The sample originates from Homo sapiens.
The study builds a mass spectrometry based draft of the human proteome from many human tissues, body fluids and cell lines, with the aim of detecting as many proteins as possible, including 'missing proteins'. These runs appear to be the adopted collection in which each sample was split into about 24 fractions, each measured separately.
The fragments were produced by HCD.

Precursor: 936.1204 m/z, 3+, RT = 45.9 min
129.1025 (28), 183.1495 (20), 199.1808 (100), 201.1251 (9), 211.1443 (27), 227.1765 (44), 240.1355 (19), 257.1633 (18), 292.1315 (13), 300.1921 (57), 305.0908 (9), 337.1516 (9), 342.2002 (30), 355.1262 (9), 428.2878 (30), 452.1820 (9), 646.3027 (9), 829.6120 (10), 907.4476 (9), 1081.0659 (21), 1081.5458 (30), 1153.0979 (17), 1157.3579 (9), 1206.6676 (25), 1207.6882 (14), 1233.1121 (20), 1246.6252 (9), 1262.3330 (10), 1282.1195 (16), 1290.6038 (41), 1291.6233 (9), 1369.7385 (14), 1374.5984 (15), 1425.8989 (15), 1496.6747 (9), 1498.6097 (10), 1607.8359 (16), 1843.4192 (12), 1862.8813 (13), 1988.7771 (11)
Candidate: ILDC[Carbamidomethyl]GSPDIEVHTYPFGWYQKPIA, probability 0.60
Observed mass: 2805.339 Da
Marked peaks:
* 199.1808 = a2
* 227.1765 = b2
* 300.1921 = y3
* 305.0908 = C[Carbamidomethyl]GS internal
* 342.2002 = b3
* 428.2878 = y4
* 1290.6038 = y22(2+)